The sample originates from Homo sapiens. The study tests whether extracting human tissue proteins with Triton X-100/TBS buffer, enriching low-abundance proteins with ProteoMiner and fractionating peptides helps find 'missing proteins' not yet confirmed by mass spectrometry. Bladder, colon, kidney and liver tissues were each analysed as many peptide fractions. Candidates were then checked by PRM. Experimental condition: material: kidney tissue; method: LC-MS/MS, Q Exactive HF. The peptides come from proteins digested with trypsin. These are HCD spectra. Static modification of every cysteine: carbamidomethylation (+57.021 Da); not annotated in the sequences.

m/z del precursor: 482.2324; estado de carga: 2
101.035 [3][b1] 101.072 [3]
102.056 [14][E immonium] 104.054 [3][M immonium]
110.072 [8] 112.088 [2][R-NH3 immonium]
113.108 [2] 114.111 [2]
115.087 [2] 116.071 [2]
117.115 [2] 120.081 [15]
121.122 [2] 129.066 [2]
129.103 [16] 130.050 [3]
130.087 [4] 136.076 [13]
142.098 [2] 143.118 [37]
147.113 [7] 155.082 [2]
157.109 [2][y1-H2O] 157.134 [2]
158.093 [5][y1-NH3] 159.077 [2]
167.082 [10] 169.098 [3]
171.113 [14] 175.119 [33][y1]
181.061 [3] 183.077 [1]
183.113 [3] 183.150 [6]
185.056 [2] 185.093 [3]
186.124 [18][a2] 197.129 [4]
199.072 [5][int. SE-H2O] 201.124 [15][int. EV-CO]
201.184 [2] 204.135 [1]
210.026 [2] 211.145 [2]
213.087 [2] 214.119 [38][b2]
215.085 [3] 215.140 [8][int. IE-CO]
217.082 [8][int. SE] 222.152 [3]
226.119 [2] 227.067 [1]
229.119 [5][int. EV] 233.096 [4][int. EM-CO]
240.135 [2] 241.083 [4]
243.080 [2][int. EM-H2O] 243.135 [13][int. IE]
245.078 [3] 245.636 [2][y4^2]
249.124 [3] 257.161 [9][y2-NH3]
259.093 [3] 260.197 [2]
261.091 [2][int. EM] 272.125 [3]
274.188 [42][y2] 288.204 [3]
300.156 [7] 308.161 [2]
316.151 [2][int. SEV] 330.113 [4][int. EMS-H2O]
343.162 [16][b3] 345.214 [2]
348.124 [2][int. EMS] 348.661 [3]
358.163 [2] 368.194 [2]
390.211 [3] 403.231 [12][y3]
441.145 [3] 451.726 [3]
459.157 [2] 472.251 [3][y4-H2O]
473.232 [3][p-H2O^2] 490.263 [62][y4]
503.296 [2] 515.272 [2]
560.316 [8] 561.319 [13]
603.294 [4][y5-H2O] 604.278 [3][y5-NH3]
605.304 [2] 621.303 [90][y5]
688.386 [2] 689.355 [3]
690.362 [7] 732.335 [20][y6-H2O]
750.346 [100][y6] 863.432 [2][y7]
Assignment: (+43.01)-GIEMSEVR
Est. probability: 0.99
Modified residues: carbamylation on the N-terminus; Calculated monoisotopic mass: 962.4491 Da; Bond coverage: 7 of 7; Protein: Dihydrolipoyl dehydrogenase, mitochondrial (DLD, P09622); Location: 110-117; Protein's organism: Homo sapiens; Order taken from the database: none